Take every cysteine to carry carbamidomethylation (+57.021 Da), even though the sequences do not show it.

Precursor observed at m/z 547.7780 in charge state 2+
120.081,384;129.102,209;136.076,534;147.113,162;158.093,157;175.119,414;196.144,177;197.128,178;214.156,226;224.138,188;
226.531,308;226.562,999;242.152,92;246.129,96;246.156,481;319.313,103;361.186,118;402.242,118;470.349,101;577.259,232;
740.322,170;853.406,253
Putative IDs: {"QLLYTDDAR": "99%"}
Modifications: none
Chemical formula: C47H75N13O17
Monoisotopic mass: 1093.5404 Da
Precursor mass error: +1.0 ppm
Matched intensity: 50%
Neutral mass: 1093.541 Da
Fragment matches: imm Y at 136.076, y1-NH3 at 158.093, y1 at 175.119, a2 at 214.156, b2-H2O at 224.138, b2 at 242.152, y2 at 246.156, y3 at 361.186, y5 at 577.259, y6 at 740.322, y7 at 853.406

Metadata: Sample details: material: tomb wall material. The peptides come from proteins digested with trypsin. The measurements used Orbitrap Exploris 480 as the mass spectrometer and HCD for fragmentation.